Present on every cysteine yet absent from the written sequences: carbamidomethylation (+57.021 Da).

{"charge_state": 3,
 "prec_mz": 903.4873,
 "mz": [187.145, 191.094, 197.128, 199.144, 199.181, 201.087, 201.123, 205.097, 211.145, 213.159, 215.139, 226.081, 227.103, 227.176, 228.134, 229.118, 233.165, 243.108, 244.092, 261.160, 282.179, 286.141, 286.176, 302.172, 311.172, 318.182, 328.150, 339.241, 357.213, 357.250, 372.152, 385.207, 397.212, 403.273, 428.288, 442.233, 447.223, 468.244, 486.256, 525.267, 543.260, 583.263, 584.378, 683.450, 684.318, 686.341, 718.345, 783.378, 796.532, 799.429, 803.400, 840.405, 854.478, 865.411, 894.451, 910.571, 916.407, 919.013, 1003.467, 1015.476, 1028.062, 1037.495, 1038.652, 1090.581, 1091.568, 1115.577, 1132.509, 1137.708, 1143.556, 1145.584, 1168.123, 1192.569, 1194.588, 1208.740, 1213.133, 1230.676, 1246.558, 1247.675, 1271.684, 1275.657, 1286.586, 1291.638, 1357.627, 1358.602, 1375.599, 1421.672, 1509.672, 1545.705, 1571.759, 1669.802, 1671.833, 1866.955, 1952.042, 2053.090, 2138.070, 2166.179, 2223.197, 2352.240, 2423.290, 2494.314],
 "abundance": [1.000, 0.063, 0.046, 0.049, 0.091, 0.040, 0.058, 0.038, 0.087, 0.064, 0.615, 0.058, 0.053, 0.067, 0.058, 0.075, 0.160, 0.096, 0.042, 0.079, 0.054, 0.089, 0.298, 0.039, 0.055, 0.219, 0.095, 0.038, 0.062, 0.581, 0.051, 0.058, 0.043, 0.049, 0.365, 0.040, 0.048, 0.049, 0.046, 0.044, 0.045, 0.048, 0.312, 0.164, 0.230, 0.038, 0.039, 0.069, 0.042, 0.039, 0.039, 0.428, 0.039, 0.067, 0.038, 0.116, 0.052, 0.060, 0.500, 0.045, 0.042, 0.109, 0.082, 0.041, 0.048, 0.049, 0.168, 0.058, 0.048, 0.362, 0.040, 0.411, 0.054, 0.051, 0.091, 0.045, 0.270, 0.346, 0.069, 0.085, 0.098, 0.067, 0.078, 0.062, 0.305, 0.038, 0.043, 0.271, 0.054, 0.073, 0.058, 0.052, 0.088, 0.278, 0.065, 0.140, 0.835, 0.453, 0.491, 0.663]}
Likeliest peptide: TLAAEGLTDEERDVAVQNLVGVAPLK
ID confidence: 99%
Modifications: none
Molecular formula: C117H198N32O41
Theoretical neutral mass: 2707.4392 Da
Precursor error: +0.3 ppm
Bond coverage: 17 of 25
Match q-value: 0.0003
From protein: Peptidase M16 inactive domain protein (SRIMR7_10005, A0ABY3YWU7)
Protein's organism: Streptomyces rimosus
Measured neutral mass: 2707.440 Da
Residues the ladder does not order: T1-L2, E10-V14, V16-Q17, P24-K26
Peak labels: 187.15 [a2], 197.13 [b2-H2O], 201.09 [int. AE], 211.15 [int. PL], 213.16 [int. LV], 215.14 [b2], 228.13 [int. VQ], 243.11 [int. QN], 286.14 [int. DVA], 286.18 [b3], 339.24 [y3-H2O], 357.21 [b4], 357.25 [y3], 385.21 [int. LAAE], 428.29 [y4], 468.24 [b5-H2O], 486.26 [b5], 525.27 [b6-H2O], 584.38 [y6], 683.45 [y7], 796.53 [y8], 910.57 [y9], 919.01 [y17^2], 1091.57 [b21^2], 1137.71 [y11], 1168.12 [y22-NH3^2], 1208.74 [y12], 1247.68 [y24^2], 1571.76 [b15], 1952.04 [y18], 2053.09 [y19], 2166.18 [y20], 2223.20 [y21], 2352.24 [b23], 2423.29 [y23], 2494.31 [y24]

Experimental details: Species: Streptomyces rimosus subsp. rimosus. Conditions of this sample: material: cells. The digesting enzyme was trypsin. Spectrometer: Q Exactive HF. Fragments with a clear isotope pattern were recalculated as singly charged ions.